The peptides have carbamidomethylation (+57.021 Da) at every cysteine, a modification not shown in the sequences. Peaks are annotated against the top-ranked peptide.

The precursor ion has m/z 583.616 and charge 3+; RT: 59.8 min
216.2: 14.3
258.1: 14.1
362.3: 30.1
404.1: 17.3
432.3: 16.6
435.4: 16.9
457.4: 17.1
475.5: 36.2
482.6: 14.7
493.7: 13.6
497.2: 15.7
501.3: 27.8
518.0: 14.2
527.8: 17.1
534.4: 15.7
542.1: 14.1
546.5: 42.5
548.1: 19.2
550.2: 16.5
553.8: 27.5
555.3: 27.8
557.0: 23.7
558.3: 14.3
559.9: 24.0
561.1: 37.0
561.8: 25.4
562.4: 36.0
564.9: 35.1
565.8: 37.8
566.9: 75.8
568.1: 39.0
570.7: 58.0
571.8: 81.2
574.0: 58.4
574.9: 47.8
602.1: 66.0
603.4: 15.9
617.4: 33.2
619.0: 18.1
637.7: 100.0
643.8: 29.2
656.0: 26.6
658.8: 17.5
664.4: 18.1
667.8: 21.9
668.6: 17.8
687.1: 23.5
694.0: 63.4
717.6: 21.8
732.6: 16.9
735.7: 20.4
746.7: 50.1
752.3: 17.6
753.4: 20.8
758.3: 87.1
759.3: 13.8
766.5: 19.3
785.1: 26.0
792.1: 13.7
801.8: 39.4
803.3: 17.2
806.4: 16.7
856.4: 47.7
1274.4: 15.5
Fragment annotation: b2 = 216.2 | y3 = 362.3 | y4-H2O = 457.4 | y4 = 475.5 | y5 = 546.5 | b10(2+) = 566.9 | y6 = 617.4 | b12(2+) = 637.7 | y7 = 746.7 | b15(2+) = 801.8 | b8 = 856.4
Suggested sequence: SQDDPIEAFEAAINTK (confident)
Modifications: none
Chemical formula: C75H117N19O29
Calculated monoisotopic mass: 1747.8265 Da
Intensity explained: 25%
Bond coverage: 8 of 15

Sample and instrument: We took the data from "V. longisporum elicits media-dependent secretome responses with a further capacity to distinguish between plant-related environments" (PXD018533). Sample organism: Verticillium longisporum. The study compares the secreted proteins (exoproteome) of the vascular plant pathogen Verticillium longisporum grown in different media, including non-plant media, pectin-rich simulated xylem medium and xylem sap extracted from Brassica napus. Pre-grown mycelium was shifted into each medium for four days, and supernatant proteins were analysed by gel-based label-free LC-MS/MS. Sample conditions: strain: Vl43; material: culture supernatant (exoproteome); medium: simulated xylem medium; time: 4 days in test medium after 4 days pre-culture. Enzyme: trypsin. Data were collected with CID fragmentation on LTQ Orbitrap Velos. Fragment m/z values are accurate only to about 0.5.